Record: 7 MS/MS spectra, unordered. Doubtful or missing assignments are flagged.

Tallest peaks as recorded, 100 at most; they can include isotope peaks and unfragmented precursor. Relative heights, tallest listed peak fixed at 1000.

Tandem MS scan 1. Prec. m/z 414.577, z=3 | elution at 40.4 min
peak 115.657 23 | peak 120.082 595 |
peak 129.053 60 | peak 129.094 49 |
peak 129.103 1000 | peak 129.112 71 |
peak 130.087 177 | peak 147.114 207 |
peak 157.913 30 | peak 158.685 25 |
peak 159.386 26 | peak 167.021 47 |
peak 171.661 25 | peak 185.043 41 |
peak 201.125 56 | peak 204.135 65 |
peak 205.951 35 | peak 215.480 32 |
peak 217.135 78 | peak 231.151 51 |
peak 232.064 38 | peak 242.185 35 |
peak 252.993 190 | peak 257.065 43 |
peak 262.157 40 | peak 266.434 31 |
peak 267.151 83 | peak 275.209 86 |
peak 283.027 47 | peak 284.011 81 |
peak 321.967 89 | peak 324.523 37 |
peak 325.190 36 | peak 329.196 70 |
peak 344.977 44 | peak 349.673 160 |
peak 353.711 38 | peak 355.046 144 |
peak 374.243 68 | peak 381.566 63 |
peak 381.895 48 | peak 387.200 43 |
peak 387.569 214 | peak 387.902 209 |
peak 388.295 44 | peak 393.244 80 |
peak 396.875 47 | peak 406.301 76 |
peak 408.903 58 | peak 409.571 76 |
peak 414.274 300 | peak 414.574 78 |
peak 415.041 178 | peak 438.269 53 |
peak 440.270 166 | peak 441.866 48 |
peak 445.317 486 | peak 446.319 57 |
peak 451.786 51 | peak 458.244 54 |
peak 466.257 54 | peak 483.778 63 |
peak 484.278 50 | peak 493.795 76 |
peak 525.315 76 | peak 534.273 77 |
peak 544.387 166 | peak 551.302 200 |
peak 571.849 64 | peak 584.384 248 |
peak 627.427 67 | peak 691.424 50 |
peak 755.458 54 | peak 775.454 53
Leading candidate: KFFQM(+15.99)VGLKK
Certainty: 0.99
Alternative assignments: none in contention
Molecular formula: C59H96N14O13S | Theoretical neutral mass: 1240.7002 Da | Bond coverage: 7 of 9 | Protein match: Parvalbumin alpha (PVALB, P20472) | Position in protein: 29-38 | Measured neutral mass: 1240.709 Da | Order not shown by the fragments: K1-F2, F3-Q4
Assignments: 147.114 (y1), 275.209 (y2), 388.295 (y3), 445.317 (y4), 544.387 (y5), 691.424 (y6), 483.778 (y8(2+)), 551.302 (b4), 349.673 (b5(2+)), 129.103 (y1-H2O), 130.087 (y1-NH3), 627.427 (y6-CH4SO), 534.273 (b4-NH3), 267.151 (b4-H2O(2+)), 393.244 (precursor-CH4SO(3+)), 408.903 (precursor-NH3(3+)), 414.574 (precursor(3+)), 120.082 (immonium F), 446.319 (y4 M+1), 484.278 (y8(2+) M+1)

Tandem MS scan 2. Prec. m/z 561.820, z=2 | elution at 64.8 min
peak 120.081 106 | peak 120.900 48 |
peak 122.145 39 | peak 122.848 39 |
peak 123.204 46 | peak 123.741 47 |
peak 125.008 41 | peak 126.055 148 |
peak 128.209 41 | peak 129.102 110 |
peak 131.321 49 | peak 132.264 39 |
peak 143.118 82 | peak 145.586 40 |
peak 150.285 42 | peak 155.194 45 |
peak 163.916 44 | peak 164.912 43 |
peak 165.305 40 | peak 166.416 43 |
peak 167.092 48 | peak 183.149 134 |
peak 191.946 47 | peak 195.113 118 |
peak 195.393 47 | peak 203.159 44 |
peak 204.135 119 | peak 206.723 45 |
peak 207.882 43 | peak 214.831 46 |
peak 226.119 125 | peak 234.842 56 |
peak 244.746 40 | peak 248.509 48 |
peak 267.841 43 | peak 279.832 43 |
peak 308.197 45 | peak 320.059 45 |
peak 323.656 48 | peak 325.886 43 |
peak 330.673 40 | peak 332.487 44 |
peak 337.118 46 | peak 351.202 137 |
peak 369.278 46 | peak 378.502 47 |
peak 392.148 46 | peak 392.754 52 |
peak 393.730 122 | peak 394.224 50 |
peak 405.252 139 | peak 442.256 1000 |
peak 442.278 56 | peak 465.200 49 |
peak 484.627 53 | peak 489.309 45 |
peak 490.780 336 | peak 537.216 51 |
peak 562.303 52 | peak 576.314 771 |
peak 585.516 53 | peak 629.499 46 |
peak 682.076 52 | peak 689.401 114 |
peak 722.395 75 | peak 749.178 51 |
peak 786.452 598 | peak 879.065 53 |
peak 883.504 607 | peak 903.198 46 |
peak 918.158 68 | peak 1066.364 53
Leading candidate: (+43.01)-VPPPLPQFGK
Certainty: 0.99
Alternative assignments: none in contention
Molecular formula: C54H83N13O13 | Theoretical neutral mass: 1121.6233 Da | Bond coverage: 7 of 9 | Protein match: Creatine kinase S-type, mitochondrial (CKMT2, P17540) | Position in protein: 409-418 | Measured neutral mass: 1121.625 Da | Order not shown by the fragments: P6-Q7, G9-K10
Assignments: 204.135 (y2), 351.202 (y3), 576.314 (y5), 689.401 (y6), 786.452 (y7), 393.730 (y7(2+)), 883.504 (y8), 442.256 (y8(2+)), 490.780 (y9(2+)), 129.102 (y1-H2O), 195.113 (internal-PP), 226.119 (internal-PQ), 308.197 (internal-PPL), 405.252 (internal-PPPL), 120.081 (immonium F)

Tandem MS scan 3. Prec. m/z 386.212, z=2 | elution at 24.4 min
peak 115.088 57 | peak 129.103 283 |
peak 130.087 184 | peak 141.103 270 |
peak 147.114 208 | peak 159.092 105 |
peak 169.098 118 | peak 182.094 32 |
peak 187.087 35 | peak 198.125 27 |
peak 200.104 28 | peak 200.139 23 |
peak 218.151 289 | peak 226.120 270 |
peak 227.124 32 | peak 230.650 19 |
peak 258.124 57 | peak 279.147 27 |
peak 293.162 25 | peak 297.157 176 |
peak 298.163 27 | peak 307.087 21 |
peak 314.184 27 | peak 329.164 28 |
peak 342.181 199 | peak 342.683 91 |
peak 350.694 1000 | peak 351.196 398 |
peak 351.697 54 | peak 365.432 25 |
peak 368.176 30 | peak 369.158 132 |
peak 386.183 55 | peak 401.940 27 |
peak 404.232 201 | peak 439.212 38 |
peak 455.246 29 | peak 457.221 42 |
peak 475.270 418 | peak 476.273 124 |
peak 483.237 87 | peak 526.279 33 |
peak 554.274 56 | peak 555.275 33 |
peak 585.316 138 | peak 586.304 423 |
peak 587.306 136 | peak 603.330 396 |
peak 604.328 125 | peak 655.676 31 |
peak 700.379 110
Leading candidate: APQAWAK
Certainty: 0.99
Alternative assignments: none in contention
Molecular formula: C36H54N10O9 | Theoretical neutral mass: 770.4075 Da | Bond coverage: 6 of 6 | Protein match: CLOCK-interacting pacemaker (CIPC, Q9C0C6) | Position in protein: 368-374 | Measured neutral mass: 770.409 Da | Order not shown by the fragments: none
Assignments: 147.114 (y1), 218.151 (y2), 404.232 (y3), 475.270 (y4), 603.330 (y5), 700.379 (y6), 350.694 (y6(2+)), 169.098 (b2), 297.157 (b3), 554.274 (b5), 129.103 (y1-H2O), 130.087 (y1-NH3), 200.139 (y2-H2O), 586.304 (y5-NH3), 342.181 (y6-NH3(2+)), 279.147 (b3-H2O), 141.103 (a2), 526.279 (a5), 198.125 (internal-PQ-CO), 200.104 (internal-QA), 226.120 (internal-PQ), 258.124 (internal-AW), 329.164 (internal-AWA), 386.183 (internal-QAW), 457.221 (internal-QAWA), 483.237 (internal-PQAW), 159.092 (immonium W), 227.124 (internal-PQ M+1), 298.163 (b3 M+1), 342.683 (y6-NH3(2+) M+1), 351.196 (y6(2+) M+1), 351.697 (y6(2+) M+2), 476.273 (y4 M+1), 555.275 (b5 M+1), 587.306 (y5-NH3 M+1), 604.328 (y5 M+1)

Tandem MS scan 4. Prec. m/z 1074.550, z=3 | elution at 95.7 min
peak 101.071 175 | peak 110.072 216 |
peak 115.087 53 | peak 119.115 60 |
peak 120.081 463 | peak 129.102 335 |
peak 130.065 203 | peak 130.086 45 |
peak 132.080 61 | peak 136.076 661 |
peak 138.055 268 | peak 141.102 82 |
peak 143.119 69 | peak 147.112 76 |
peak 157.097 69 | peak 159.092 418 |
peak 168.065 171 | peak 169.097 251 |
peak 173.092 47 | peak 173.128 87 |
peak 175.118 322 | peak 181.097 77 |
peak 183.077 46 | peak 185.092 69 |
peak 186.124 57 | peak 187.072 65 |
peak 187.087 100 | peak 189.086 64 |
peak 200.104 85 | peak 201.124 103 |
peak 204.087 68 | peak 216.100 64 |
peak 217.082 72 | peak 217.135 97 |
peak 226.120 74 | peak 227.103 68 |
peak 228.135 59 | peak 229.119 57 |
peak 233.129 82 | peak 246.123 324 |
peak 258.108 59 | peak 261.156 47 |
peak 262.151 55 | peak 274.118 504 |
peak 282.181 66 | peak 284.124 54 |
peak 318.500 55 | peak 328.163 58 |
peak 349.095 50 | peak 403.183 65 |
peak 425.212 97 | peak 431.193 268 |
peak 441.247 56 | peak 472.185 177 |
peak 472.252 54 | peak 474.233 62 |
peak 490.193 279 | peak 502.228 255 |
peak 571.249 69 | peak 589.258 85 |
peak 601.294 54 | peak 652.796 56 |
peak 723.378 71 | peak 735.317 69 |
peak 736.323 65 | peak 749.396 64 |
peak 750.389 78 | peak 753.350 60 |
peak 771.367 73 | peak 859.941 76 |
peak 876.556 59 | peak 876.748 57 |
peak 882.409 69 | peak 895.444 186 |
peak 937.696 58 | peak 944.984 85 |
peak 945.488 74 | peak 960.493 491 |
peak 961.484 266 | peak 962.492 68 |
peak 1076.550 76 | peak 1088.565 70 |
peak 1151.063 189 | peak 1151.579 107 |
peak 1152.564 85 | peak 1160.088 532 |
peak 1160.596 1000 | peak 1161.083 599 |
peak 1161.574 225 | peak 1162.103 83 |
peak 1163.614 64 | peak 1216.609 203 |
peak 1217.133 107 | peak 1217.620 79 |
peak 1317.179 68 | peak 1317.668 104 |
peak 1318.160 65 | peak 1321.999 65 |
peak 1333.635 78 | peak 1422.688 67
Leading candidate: SWTDVSLLPAFDAVGQLSSGTKPNPQVYSR via the M+1 peak
Certainty: 0.90
Alternative assignments: none in contention
Molecular formula: C144H222N38O46 | Theoretical neutral mass: 3219.6200 Da | Bond coverage: 13 of 29 | Protein match: 2'-5'-oligoadenylate synthase 3 (OAS3, Q9Y6K5) | Position in protein: 539-568 | Measured neutral mass: 3220.628 Da (M+1 peak) | Order not shown by the fragments: S1-W2, T3-D4, S6-L7, P9-D12, A13-V14, G15-T21, P23-N24, P25-V27
Assignments: 175.118 (y1), 262.151 (y2), 425.212 (y3), 749.396 (y6), 960.493 (y8), 1088.565 (y9), 859.941 (y16(2+)), 944.984 (y18(2+)), 1160.088 (y22(2+)), 1216.609 (y23(2+)), 274.118 (b2), 490.193 (b4), 589.258 (b5), 1151.063 (y22-H2O(2+)), 1151.579 (y22-NH3(2+)), 472.185 (b4-H2O), 571.249 (b5-H2O), 771.367 (b7-H2O), 246.123 (a2), 228.135 (internal-AVG), 282.181 (internal-LPA), 403.183 (internal-TDVS), 431.193 (internal-PAFD), 441.247 (internal-TKPN), 502.228 (internal-WTDV), 601.294 (internal-PAFDAV), 101.071 (immonium Q), 120.081 (immonium F), 136.076 (immonium Y), 159.092 (immonium W), 945.488 (y18(2+) M+1), 1160.596 (y22(2+) M+1)

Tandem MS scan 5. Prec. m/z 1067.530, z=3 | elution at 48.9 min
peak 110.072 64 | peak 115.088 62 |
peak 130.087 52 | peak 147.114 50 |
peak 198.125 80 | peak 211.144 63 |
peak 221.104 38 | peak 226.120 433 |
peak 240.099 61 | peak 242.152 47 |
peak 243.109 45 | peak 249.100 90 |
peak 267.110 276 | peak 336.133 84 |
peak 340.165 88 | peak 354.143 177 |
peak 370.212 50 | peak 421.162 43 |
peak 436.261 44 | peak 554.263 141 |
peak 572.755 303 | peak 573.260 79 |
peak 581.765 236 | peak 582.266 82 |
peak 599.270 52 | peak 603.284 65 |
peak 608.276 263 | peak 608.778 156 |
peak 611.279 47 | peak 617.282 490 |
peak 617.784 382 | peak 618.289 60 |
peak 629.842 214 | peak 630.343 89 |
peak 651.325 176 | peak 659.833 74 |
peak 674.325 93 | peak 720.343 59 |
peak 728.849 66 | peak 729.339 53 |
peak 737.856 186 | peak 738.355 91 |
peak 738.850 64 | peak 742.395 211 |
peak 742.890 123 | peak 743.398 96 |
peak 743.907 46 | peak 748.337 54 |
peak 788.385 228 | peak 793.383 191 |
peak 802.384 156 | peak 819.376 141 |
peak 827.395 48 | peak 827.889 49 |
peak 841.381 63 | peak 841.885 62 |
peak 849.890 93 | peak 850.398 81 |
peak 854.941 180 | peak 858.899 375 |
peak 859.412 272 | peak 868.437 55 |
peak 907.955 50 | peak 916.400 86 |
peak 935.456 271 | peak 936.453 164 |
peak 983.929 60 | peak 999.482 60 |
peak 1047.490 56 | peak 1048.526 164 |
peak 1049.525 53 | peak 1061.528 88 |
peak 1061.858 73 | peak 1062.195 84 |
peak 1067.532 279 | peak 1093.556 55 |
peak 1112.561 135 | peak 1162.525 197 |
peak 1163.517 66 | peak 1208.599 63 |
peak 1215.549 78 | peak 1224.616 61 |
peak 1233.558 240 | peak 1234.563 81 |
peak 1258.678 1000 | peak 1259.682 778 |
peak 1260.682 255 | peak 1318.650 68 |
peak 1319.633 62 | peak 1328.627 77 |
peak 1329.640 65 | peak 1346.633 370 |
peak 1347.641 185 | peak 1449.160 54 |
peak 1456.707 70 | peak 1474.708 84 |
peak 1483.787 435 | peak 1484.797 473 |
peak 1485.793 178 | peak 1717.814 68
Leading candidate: EHSSLGHADLDALQQNPQPLIFHMEMLK via the M+1 peak
Certainty: 0.60
Alternative assignments: EHSSLGHADLDALQQ(+0.98)NPQPLIFHMEMLK (0.15); EHSSLGHADLDALQQN(+0.98)PQPLIFHMEMLK (0.10)
Protein match: AH receptor-interacting protein (AIP, O00170) | Position in protein: 129-156 | Measured neutral mass: 3199.568 Da (M+1 peak)
Assignments under the best match: 147.114 (y1), 651.325 (y5), 788.385 (y6), 935.456 (y7), 1048.526 (y8), 1258.678 (y10), 629.842 (y10(2+)), 1483.787 (y12), 742.395 (y12(2+)), 267.110 (b2), 354.143 (b3), 554.263 (b5), 611.279 (b6), 748.337 (b7), 819.376 (b8), 1047.490 (b10), 1162.525 (b11), 581.765 (b11(2+)), 1233.558 (b12), 617.282 (b12(2+)), 1346.633 (b13), 1474.708 (b14), 737.856 (b14(2+)), 858.899 (b16(2+)), 130.087 (y1-NH3), 854.941 (y14-NH3(2+)), 249.100 (b2-H2O), 336.133 (b3-H2O), 916.400 (b9-H2O), 572.755 (b11-H2O(2+)), 1215.549 (b12-H2O), 608.276 (b12-H2O(2+)), 1328.627 (b13-H2O), 1456.707 (b14-H2O), 728.849 (b14-H2O(2+)), 729.339 (b14-NH3(2+)), 793.383 (b15-NH3(2+)), 849.890 (b16-H2O(2+)), 720.343 (a7), 1318.650 (a13), 1061.528 (precursor-NH3(3+)), 198.125 (internal-PQ-CO), 211.144 (internal-PL), 226.120 (internal-PQ), 242.152 (internal-LQ), 243.109 (internal-QN), 340.165 (internal-QNP), 370.212 (internal-LQQ), 436.261 (internal-PQPL), 110.072 (immonium H), 573.260 (b11-H2O(2+) M+1), 582.266 (b11(2+) M+1), 608.778 (b12-H2O(2+) M+1), 617.784 (b12(2+) M+1), 618.289 (b12(2+) M+2), 630.343 (y10(2+) M+1), 738.355 (b14(2+) M+1), 738.850 (b14(2+) M+2), 742.890 (y12(2+) M+1), 743.398 (y12(2+) M+2), 743.907 (y12(2+) M+3), 850.398 (b16-H2O(2+) M+1), 936.453 (y7 M+1), 1049.525 (y8 M+1), 1061.858 (precursor-NH3(3+) M+1), 1062.195 (precursor-NH3(3+) M+2), 1234.563 (b12 M+1), 1259.682 (y10 M+1), 1260.682 (y10 M+2), 1329.640 (b13-H2O M+1), 1347.641 (b13 M+1), 1484.797 (y12 M+1), 1485.793 (y12 M+2)

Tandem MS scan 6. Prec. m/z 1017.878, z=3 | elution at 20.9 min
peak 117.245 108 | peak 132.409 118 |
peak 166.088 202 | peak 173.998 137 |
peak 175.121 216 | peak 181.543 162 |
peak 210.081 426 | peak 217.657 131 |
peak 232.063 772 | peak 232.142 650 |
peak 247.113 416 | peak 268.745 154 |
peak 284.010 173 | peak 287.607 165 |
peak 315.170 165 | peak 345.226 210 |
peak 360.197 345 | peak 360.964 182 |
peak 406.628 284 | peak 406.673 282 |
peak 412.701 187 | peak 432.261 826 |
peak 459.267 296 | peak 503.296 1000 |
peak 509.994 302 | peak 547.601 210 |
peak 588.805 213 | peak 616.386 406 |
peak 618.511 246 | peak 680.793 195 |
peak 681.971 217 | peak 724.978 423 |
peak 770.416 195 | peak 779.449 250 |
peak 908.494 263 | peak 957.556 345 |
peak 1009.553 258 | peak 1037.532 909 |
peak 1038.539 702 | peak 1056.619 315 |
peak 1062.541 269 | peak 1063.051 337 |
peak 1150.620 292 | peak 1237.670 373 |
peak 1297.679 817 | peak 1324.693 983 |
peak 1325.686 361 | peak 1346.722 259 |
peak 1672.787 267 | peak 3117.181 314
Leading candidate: KVM(+15.99)LVIDAAVTNVEDLSSLEEYLASLGR
Certainty: 0.90
Alternative assignments: none in contention
Molecular formula: C133H223N33O46S | Theoretical neutral mass: 3050.5846 Da | Bond coverage: 14 of 27 | Protein match: Neuroglobin (NGB, Q9NPG2) | Position in protein: 67-94 | Measured neutral mass: 3050.612 Da | Order not shown by the fragments: K1-A9, T11-L16
Assignments: 175.121 (y1), 232.142 (y2), 345.226 (y3), 432.261 (y4), 503.296 (y5), 616.386 (y6), 779.449 (y7), 908.494 (y8), 1037.532 (y9), 1150.620 (y10), 1237.670 (y11), 1324.693 (y12), 957.556 (b9), 1056.619 (b10), 247.113 (internal-VM(+15.99)), 315.170 (internal-VTN), 360.197 (internal-VM(+15.99)L), 459.267 (internal-VM(+15.99)LV), 1038.539 (y9 M+1), 1325.686 (y12 M+1)

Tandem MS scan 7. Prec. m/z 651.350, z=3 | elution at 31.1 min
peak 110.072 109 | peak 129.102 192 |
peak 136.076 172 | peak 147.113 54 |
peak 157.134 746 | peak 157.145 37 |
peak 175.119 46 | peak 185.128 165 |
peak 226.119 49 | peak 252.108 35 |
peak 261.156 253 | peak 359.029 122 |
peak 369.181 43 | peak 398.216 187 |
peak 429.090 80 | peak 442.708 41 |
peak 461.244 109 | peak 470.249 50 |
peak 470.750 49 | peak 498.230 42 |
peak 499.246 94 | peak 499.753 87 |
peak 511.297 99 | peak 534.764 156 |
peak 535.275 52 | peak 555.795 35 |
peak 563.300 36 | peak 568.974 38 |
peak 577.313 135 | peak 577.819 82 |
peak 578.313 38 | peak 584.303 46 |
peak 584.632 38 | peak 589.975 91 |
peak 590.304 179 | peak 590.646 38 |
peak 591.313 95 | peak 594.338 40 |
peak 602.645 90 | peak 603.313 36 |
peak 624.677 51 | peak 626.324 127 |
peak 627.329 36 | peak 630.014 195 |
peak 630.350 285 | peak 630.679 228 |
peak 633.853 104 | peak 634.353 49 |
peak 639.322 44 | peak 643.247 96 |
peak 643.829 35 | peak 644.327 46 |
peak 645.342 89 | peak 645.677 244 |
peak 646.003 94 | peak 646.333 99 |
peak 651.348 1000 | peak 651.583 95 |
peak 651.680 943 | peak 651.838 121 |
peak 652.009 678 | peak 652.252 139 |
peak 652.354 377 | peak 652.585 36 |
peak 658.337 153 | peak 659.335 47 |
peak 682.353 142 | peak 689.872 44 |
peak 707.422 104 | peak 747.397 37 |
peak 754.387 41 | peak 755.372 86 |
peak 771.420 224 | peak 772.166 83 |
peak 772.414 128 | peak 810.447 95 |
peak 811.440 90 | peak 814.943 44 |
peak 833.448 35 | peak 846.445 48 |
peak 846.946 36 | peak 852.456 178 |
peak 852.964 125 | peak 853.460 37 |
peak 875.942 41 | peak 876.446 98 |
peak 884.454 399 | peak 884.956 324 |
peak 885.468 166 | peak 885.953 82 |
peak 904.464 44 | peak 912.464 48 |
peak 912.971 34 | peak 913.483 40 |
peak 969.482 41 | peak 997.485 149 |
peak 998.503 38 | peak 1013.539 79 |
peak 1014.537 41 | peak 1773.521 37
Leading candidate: AIPREDKEEILM(+15.99)LHNK
Certainty: 0.99
Alternative assignments: none in contention
Molecular formula: C84H142N24O27S | Theoretical neutral mass: 1951.0197 Da | Bond coverage: 11 of 15 | Protein match: Cysteine-rich secretory protein LCCL domain-containing 2 (CRISPLD2, Q9H0B8) | Position in protein: 50-65 | Measured neutral mass: 1951.028 Da | Order not shown by the fragments: A1-I2, P3-D6
Assignments: 147.113 (y1), 261.156 (y2), 398.216 (y3), 511.297 (y4), 658.337 (y5), 771.420 (y6), 1013.539 (y8), 884.454 (y14(2+)), 589.975 (y14(3+)), 185.128 (b2), 682.353 (b6), 810.447 (b7), 470.249 (b8(2+)), 534.764 (b9(2+)), 846.445 (b14(2+)), 129.102 (y1-H2O), 594.338 (y5-CH4SO), 707.422 (y6-CH4SO), 754.387 (y6-NH3), 852.456 (y14-CH4SO(2+)), 875.942 (y14-NH3(2+)), 461.244 (b8-H2O(2+)), 157.134 (a2), 630.014 (precursor-CH4SO(3+)), 645.342 (precursor-H2O(3+)), 645.677 (precursor-NH3(3+)), 651.348 (precursor(3+)), 252.108 (internal-HN), 498.230 (internal-PRED), 626.324 (internal-PREDK), 755.372 (internal-PREDKE), 110.072 (immonium H), 470.750 (b8(2+) M+1), 627.329 (internal-PREDK M+1), 630.350 (precursor-CH4SO(3+) M+1), 630.679 (precursor-CH4SO(3+) M+2), 651.680 (precursor(3+) M+1), 652.009 (precursor(3+) M+2), 659.335 (y5 M+1), 846.946 (b14(2+) M+1), 852.964 (y14-CH4SO(2+) M+1), 853.460 (y14-CH4SO(2+) M+2), 884.956 (y14(2+) M+1), 1014.537 (y8 M+1)

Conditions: Taxonomy: Homo sapiens. The protease here was trypsin. Fragmentation was carried out by HCD.